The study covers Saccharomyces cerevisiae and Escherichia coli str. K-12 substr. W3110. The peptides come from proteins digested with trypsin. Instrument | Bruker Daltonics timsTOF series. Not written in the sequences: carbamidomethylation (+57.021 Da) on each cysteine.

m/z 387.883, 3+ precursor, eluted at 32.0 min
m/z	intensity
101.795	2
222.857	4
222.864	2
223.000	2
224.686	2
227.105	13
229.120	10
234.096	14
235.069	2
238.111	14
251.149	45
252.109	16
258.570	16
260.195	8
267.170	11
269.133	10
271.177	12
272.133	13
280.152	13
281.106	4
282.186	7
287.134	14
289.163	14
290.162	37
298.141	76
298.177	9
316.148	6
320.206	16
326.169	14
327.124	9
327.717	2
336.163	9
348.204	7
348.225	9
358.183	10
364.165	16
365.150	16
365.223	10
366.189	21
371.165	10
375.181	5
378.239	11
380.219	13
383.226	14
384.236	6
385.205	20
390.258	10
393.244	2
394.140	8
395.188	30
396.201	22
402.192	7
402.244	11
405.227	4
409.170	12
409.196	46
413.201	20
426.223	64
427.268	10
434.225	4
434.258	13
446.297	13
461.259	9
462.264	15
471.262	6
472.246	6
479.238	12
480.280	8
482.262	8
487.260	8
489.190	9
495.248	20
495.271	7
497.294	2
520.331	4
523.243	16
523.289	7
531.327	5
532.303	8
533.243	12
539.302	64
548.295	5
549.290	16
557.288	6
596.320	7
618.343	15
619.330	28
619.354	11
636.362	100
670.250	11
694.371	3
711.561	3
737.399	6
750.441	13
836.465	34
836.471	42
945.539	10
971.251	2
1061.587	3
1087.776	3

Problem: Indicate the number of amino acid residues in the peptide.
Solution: Peptide length = 11 residues.

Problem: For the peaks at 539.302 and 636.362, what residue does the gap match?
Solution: The step is 97.060; proline (P) has residue mass 97.053 and matches it.

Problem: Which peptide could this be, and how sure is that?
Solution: PEVSLPLHGGR (confident, 99%)

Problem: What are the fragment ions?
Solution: 289.16 [y3]; 426.22 [y4]; 539.30 [y5]; 636.36 [y6]; 836.47 [y8]; 227.11 [b2]; 326.17 [b3]; 413.20 [b4]; 272.13 [y3-NH3]; 409.20 [y4-NH3]; 619.33 [y6-NH3]; 395.19 [b4-H2O]; 298.18 [a3]; 385.21 [a4]; 252.11 [int. HGG]; 298.14 [int. EVS-H2O]; 316.15 [int. EVS]; 348.20 [int. PLH]; 405.23 [int. PLHG]

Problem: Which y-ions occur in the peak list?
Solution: y3, y4, y5, y6 and y8.

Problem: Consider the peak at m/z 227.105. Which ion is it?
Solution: The identity of the m/z 227.105 peak is b2: the first 2 residues (PE), charge 1+.